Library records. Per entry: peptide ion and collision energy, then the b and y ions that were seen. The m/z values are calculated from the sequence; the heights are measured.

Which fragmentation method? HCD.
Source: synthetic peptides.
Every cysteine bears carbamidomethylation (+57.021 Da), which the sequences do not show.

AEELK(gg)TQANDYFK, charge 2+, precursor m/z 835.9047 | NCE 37
147.113	26	y1
201.087	100	b2
294.181	37	y2
330.130	59	b3
443.214	11	b4
457.245	29	y3
572.271	18	y4
685.352	4	b5
686.314	25	y5
757.352	38	y6
885.410	19	y7
986.458	69	y8
1228.596	19	y9
1341.680	4	y10

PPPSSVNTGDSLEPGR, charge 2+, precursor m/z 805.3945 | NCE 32
175.119	3	y1
195.113	8	b2
329.193	26	y3
379.198	2	b4
458.236	2	y4
658.352	17	y6
708.342	16	y14++
756.868	100	y15++
773.379	2	y7
830.400	7	y8
931.448	6	y9
952.437	4	b10
1045.491	10	y10
1144.559	3	y11
1231.591	4	y12
1281.596	3	b13
1318.623	5	y13
1415.676	17	y14
1512.729	3	y15

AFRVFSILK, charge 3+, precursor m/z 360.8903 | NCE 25
147.113	39	y1
187.144	2	y3++
188.111	5	b3++
219.113	4	b2
230.660	2	y4++
237.645	2	b4++
260.197	46	y2
311.179	1	b5++
354.695	1	b6++
373.281	11	y3
375.214	15	b3
431.779	34	y7++
460.313	43	y4
474.282	21	b4
505.313	100	y8++
607.381	9	y5
621.351	8	b5
706.450	3	y6
708.383	11	b6
821.467	3	b7

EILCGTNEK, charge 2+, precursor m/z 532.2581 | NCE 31
147.113	4	y1
243.134	30	b2
246.127	4	y4++
276.155	4	y2
354.653	18	y6++
356.218	3	b3
390.198	8	y3
411.195	20	y7++
491.246	6	y4
548.267	75	y5
708.298	100	y6
821.382	78	y7
934.466	3	y8

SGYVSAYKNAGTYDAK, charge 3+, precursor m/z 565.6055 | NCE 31
145.061	12	b2
147.113	19	y1
218.150	42	y2
308.124	62	b3
333.177	8	y3
407.193	7	b4
484.246	11	y9++
494.225	1	b5
496.240	7	y4
597.288	5	y5
601.296	14	y11++
644.812	100	y12++
654.309	22	y6
694.346	54	y13++
725.346	15	y7
775.878	14	y14++
804.389	12	y15++
839.389	28	y8
967.484	11	y9
970.463	1	b9
1130.548	5	y10
1201.585	2	y11
1288.617	3	y12

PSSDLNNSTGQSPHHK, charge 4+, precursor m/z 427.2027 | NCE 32
147.113	11	y1
185.092	16	b2
259.645	4	y4++
272.124	9	b3
284.172	33	y2
303.161	3	y5++
387.151	100	b4
395.701	36	y7++
421.231	19	y3
446.225	23	y8++
489.741	8	y9++
500.235	17	b5
518.283	26	y4
605.315	26	y5
614.278	12	b6
728.321	3	b7
733.374	4	y6
790.395	21	y7
891.443	7	y8

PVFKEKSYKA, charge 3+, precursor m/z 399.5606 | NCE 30
197.128	42	b2
218.150	31	y2
298.674	3	y5++
301.171	4	b5++
344.197	6	b3
363.195	3	y6++
365.218	6	b6++
381.213	11	y3
408.734	3	b7++
427.243	32	y7++
468.245	24	y4
472.292	8	b4
490.266	5	b8++
500.777	100	y8++
550.311	46	y9++
554.313	7	b9++
596.340	23	y5
601.334	5	b5
725.383	37	y6
853.478	28	y7
1000.546	6	y8

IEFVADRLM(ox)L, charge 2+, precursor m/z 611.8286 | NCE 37
243.134	100	b2
279.137	5	y2
390.202	13	b3
392.221	2	y3
548.323	9	y4
663.349	12	y5
734.387	69	y6
831.436	6	b7
833.455	36	y7
980.523	36	y8
1091.555	2	b9
1109.566	10	y9

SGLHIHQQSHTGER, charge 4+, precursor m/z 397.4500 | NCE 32
145.061	19	b2
175.119	58	y1
198.106	1	b4++
231.619	4	y4++
258.145	3	b3
300.148	11	y5++
304.162	6	y2
323.177	4	b6++
343.664	8	y6++
360.504	10	y9+++
361.183	79	y3
387.206	3	b7++
395.204	16	b4
398.199	7	y10+++
443.885	45	y11+++
451.236	5	b8++
462.231	100	y4
471.723	9	y8++
481.580	8	y12+++
494.752	3	b9++
500.587	18	y13+++
508.288	8	b5
540.253	75	y9++
563.281	1	b10++
596.794	22	y10++
599.290	29	y5
645.347	6	b6
665.324	5	y11++
686.322	35	y6
773.405	2	b7
814.380	22	y7
901.464	4	b8
942.439	25	y8
1079.498	4	y9